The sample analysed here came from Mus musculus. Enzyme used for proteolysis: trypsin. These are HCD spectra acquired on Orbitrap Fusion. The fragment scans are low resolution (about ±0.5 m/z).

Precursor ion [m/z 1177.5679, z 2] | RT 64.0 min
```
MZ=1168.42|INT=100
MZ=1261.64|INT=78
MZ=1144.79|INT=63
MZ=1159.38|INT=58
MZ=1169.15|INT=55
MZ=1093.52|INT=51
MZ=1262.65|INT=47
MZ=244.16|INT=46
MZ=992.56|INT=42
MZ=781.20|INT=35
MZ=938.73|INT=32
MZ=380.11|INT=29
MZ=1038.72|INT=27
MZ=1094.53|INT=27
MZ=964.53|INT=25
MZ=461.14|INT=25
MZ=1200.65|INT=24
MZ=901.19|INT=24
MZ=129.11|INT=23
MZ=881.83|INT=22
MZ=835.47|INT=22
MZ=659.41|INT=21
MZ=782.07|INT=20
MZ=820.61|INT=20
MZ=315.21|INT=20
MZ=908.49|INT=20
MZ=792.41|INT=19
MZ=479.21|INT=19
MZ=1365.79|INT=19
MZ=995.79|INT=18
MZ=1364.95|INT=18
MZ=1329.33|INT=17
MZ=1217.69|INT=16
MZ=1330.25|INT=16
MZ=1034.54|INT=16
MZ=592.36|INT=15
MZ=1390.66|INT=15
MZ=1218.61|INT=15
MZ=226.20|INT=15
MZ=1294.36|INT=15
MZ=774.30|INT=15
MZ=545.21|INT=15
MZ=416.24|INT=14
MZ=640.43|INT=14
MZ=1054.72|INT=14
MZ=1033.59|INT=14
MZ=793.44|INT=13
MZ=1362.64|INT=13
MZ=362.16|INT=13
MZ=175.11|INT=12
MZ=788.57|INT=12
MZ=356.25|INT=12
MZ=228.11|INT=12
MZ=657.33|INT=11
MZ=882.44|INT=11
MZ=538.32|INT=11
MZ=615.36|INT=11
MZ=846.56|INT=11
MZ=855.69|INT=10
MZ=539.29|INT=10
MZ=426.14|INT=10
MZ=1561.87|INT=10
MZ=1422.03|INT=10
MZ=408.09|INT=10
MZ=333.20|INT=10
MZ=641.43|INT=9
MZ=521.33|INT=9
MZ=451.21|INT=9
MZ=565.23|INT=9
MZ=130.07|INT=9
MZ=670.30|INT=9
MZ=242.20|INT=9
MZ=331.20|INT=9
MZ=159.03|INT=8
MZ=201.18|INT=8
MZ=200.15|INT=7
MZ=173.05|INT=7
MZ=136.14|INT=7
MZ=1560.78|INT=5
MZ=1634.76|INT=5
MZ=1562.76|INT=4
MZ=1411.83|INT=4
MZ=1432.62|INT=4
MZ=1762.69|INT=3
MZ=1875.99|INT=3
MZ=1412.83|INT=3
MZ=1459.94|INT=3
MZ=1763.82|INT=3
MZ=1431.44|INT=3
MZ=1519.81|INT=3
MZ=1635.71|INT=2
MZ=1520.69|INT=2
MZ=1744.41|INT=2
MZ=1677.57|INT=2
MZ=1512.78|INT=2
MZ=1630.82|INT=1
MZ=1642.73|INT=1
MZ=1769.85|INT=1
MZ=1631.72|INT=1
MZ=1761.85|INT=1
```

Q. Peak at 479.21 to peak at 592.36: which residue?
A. The interval measures 113.15 and matches leucine or isoleucine (L/I), residue mass 113.08.

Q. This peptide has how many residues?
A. It contains 21 residues.

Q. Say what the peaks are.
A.
1168.42,parent-H2O++
1261.64,y12
1093.52,b9
1262.65,y12 M+1
244.16,y2
992.56,y9
938.73,y17++
380.11,b3
1038.72,y19++
1094.53,b9 M+1
964.53,b8
461.14,b4-H2O
129.11,y1-H2O
835.47,b7
659.41,y6
315.21,y3
479.21,b4
592.36,b5
1390.66,y13
226.20,y2-H2O
416.24,y4
1362.64,b12
362.16,b3-H2O
451.21,a4
159.03,immonium W
1634.76,y15
1875.99,y17
1519.81,y14
1635.71,y15 M+1
1520.69,y14 M+1

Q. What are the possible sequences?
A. YDTVLKDEEPGDGLYGWTAPK, 99%